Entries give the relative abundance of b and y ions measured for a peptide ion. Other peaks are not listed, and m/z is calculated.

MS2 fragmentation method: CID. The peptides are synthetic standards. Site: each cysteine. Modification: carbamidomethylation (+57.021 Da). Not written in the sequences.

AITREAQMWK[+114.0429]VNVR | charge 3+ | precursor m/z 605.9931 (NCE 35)
```text
175.119, int 3 y1
185.128, int 2 b2
244.153, int 3 y4++
274.187, int 6 y2
286.176, int 1 b3
321.682, int 3 b6++
365.222, int 11 y5++
385.711, int 5 b7++
388.230, int 36 y3
442.277, int 10 b4
451.232, int 9 b8++
458.262, int 32 y6++
487.299, int 100 y4
523.782, int 20 y7++
544.271, int 20 b9++
571.320, int 26 b5
587.811, int 38 y8++
623.330, int 5 y9++
642.357, int 13 b6
665.340, int 36 b10++
687.851, int 3 y10++
714.874, int 10 b11++
729.437, int 65 y5
765.902, int 5 y11++
770.416, int 50 b7
771.896, int 9 b12++
816.425, int 32 y12++
821.430, int 14 b13++
872.967, int 3 y13++
901.456, int 53 b8
915.516, int 29 y6
1046.556, int 9 y7
1087.535, int 25 b9
```

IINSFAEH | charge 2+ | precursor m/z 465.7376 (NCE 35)
```text
227.175, int 29 b2
341.218, int 7 b3
352.654, int 2 y6++
356.156, int 6 y3
409.196, int 2 y7++
428.250, int 4 b4
503.225, int 7 y4
575.319, int 2 b5
590.257, int 12 y5
704.300, int 100 y6
817.384, int 4 y7
```

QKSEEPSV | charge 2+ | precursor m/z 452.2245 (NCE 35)
```text
205.118, int 8 y2
257.161, int 2 b2
302.171, int 100 y3
344.193, int 5 b3
350.169, int 5 b6++
393.685, int 33 b7++
431.214, int 27 y4
473.235, int 11 b4
560.256, int 2 y5
602.278, int 66 b5
647.288, int 12 y6
699.331, int 4 b6
775.383, int 3 y7
786.363, int 22 b7
```